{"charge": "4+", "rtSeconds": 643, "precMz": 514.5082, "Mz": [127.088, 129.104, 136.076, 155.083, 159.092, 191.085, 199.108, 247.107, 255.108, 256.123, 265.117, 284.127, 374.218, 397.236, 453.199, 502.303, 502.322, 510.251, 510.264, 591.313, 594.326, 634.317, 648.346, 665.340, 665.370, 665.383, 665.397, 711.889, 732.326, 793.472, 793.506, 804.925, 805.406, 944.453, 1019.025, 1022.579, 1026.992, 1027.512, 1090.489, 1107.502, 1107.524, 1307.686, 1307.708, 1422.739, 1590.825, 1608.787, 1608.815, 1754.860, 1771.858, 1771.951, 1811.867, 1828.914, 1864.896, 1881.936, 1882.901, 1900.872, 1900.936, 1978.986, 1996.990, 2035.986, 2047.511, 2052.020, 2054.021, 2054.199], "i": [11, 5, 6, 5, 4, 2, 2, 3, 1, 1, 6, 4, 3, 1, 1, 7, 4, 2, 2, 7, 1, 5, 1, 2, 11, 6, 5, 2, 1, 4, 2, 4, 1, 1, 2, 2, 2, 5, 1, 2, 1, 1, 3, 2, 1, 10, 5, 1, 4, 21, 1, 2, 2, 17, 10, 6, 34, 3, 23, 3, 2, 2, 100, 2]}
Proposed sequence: GPEYWDRETQKYKRQA (prob. 99%)
Modified residues: none
Elemental formula: C91H135N27O28
Calculated mass: 2053.9970 Da
Precursor error: +3.3 ppm
Intensity explained: 36%
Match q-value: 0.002
Source protein: HLA class I histocompatibility antigen, C alpha chain (HLA-C, P10321)
Residues: 80-95
Protein's organism: Homo sapiens
Observed mass: 2054.004 Da
Order not fixed by the main ion series: G1-P2, R7-E8, T9-Q10, R14-A16
Peaks accounted for:
* 374.22 = y3
* 502.30 = y4
* 665.37 = y5
* 793.47 = y6
* 397.24 = y6++
* 1022.58 = y8
* 1307.71 = y10
* 1422.74 = y11
* 711.89 = y11++
* 1608.82 = y12
* 804.93 = y12++
* 1771.86 = y13
* 591.31 = y13+++
* 1900.94 = y14
* 634.32 = y14+++
* 155.08 = b2
* 284.13 = b3
* 648.35 = y5-NH3
* 1590.83 = y12-H2O
* 1754.86 = y13-NH3
* 1882.90 = y14-H2O
* 127.09 = a2
* 256.12 = a3
* 510.25 = precursor-NH3++++
* 136.08 = immonium Y
* 159.09 = immonium W

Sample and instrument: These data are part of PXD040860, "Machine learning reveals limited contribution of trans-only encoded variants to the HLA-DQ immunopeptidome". Sample from Homo sapiens. Conditions of this sample: run type: fraction series; strain: IHW09063; material: HLA-homozygous B lymphoblastoid cells; medium: RPMI with 15% fetal bovine serum and sodium pyruvate; extract: HLA-DQ-bound peptides (SPVL3 antibody affinity eluate); fraction: RP-HPLC fraction 18. Digestion: none; peptides measured without protease treatment. The measurements were made on TripleTOF 5600.